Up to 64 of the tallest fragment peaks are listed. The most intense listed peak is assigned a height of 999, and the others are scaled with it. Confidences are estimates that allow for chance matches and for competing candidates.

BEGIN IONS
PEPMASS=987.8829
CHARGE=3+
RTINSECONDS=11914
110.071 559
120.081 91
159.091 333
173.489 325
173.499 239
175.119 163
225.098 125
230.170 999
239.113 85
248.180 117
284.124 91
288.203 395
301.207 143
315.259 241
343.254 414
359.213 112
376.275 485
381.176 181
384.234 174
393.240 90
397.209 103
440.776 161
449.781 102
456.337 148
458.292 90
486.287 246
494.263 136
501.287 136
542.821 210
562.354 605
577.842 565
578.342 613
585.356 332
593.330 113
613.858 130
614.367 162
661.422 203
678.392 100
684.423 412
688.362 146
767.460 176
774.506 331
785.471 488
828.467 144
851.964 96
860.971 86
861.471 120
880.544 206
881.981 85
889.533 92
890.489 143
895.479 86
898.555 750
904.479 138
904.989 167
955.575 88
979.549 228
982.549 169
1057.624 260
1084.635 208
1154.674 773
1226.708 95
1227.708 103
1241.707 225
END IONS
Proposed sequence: (+229.16)-AGQVVTIWAAGAGATHSPPADLVWK(+229.16) 99%
Mods: a TMT 6/10/11-plex tag on the N-terminus and a TMT 6/10/11-plex tag on K25
Monoisotopic mass: 2960.6278 Da
Matched intensity: 69%
Measured neutral mass: 2960.627 Da
Residues the ladder does not order: G2-Q3, G11-H16, P19-A20
Annotation: 230.170 -> whole tag | 1154.674 -> y8 | 898.555 -> b7 | 578.342 -> y8²⁺ isotope | 562.354 -> y2 | 577.842 -> y8²⁺ | 110.071 -> immonium H | 785.471 -> b6 | 376.275 -> y1 | 684.423 -> b5 | 159.091 -> immonium W | 585.356 -> b4 | 774.506 -> y4 | 1057.624 -> y7 | 486.287 -> b3 | 1241.707 -> y9 | 1084.635 -> b8 | 880.544 -> b7-H2O | 661.422 -> y3 | 381.176 -> int. PPAD | 767.460 -> b6-H2O | 301.207 -> b1 | 904.479 -> b17²⁺ | 494.263 -> int. PPADL | 225.098 -> int. HS | 861.471 -> b16²⁺ isotope | 593.330 -> int. PPADLV | 397.209 -> int. PADL | 1227.708 -> b10 isotope | 851.964 -> b16-H2O²⁺ | 1226.708 -> b10 | 889.533 -> y5 | 284.124 -> int. PAD | 458.292 -> a3 | 895.479 -> b17-H2O²⁺ | 860.971 -> b16²⁺ | 239.113 -> int. TH
Likely interfering peptide: (+229.16)-EAALVDMVNDGVEDLR, charge 2, m/z 988.00; its peaks: 175.119 -> y1 | 288.203 -> y2 | 501.287 -> b3 | 614.367 -> b4 | 688.362 -> y6 | 828.467 -> b6

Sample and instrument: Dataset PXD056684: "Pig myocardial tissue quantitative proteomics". This one is from Sus scrofa domesticus. Conditions of this sample: strain: Large White; material: myocardial tissue. Proteolysis: trypsin. Instrument: Orbitrap Fusion, HCD.